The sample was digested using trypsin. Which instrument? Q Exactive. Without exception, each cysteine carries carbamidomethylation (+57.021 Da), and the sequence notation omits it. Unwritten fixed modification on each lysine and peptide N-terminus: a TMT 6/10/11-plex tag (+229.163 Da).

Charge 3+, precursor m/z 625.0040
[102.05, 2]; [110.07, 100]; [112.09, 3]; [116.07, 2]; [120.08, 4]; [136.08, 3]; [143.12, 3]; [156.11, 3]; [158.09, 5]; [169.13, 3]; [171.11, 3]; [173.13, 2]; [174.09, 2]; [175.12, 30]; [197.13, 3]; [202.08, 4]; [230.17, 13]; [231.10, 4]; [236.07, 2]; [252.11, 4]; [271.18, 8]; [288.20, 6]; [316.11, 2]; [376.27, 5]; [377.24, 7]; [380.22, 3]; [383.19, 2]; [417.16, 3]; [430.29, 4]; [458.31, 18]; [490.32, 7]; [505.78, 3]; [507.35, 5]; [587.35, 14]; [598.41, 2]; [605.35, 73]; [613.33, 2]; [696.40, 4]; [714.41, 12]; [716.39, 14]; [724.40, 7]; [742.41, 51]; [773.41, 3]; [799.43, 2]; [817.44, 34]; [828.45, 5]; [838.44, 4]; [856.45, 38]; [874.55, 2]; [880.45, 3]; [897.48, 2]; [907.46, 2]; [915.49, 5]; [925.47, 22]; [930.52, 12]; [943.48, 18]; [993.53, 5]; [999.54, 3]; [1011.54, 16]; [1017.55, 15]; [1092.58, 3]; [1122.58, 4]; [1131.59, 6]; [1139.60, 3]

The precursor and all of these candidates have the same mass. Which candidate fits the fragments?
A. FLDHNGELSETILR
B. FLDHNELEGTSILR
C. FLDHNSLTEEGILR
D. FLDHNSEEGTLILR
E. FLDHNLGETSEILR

C
Per candidate, the matched b and y ions number 9 for A, 9 for B, 15 for C, 11 for D and 9 for E.

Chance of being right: 0.99
Peak annotations:
102.05 immonium E
110.07 immonium H
112.09 immonium R-NH3
120.08 immonium F
143.12 int(GI-CO)
158.09 y1-NH3
171.11 int(GI)
174.09 int(NS-CO)
175.12 y1
202.08 int(NS)
230.17 tag ion
231.10 int(TE)
252.11 int(HN)
271.18 y2-NH3
288.20 y2
316.11 int(EEG)
377.24 b1
417.16 int(TEEG)
458.31 y4
490.32 b2
587.35 y5
605.35 b3
714.41 a4
716.39 y6
724.40 b4-H2O
742.41 b4
799.43 y7-H2O
817.44 y7
828.45 a5
838.44 b5-H2O
856.45 b5
915.49 a6
925.47 b6-H2O
930.52 y8
943.48 b6
999.54 y9-H2O
1017.55 y9
1131.59 y10
1139.60 b8-H2O